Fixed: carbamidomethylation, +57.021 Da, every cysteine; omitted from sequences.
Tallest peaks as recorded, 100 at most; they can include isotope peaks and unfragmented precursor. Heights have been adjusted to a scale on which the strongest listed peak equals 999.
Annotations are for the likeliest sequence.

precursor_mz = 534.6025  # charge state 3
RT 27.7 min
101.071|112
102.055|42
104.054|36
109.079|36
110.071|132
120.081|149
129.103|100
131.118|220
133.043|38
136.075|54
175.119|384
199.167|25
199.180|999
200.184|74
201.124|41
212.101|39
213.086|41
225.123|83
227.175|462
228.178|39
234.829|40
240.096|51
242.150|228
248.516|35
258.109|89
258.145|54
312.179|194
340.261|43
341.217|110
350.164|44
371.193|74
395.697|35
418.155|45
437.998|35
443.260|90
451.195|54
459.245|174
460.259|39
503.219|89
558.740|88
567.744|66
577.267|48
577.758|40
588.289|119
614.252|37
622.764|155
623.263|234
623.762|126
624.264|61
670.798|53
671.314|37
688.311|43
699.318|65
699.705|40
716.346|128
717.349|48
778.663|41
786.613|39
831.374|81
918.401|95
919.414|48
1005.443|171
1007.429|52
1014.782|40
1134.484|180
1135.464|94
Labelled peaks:
175.12  y1 +R
312.18  y2 +H
459.25  y3 +F
588.29  y4 +E
716.35  y5 +Q
831.37  y6 +D
918.40  y7 +S
1005.44  y8 +S
503.22  y8 2+
1134.48  y9 +E
567.74  y9 2+
688.31  y11 2+ +LQ
227.18  b2 +IL
340.26  b3 +L
699.32  y5-NH3
350.16  y5-NH3 2+
451.20  y7-NH3 2+
558.74  y9-H2O 2+
622.76  y10-H2O 2+
623.26  y10-NH3 2+
199.18  a2
240.10  internal QE-H2O
242.15  internal LQ
258.11  internal QE
371.19  internal LQE
418.16  internal SSDQ
101.07  immonium Q
102.06  immonium E
110.07  immonium H
120.08  immonium F
200.18  a2 isotope
228.18  b2 isotope
623.76  y10-NH3 2+ isotope
624.26  y10-NH3 2+ 2nd isotope
717.35  y5 isotope
Best match: ILLQESSDQEFHR
Confidence in the match: 99%
Modified residues: none
Formula: C69H108N20O24
Calculated monoisotopic mass: 1600.7845 Da
Precursor error: +0.7 ppm
Bonds covered: 11 of 12
Residues whose order the peaks leave open: none

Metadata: The biological material was derived from Salmo salar. Enzyme: trypsin. Instrument and fragmentation method: Q Exactive, HCD.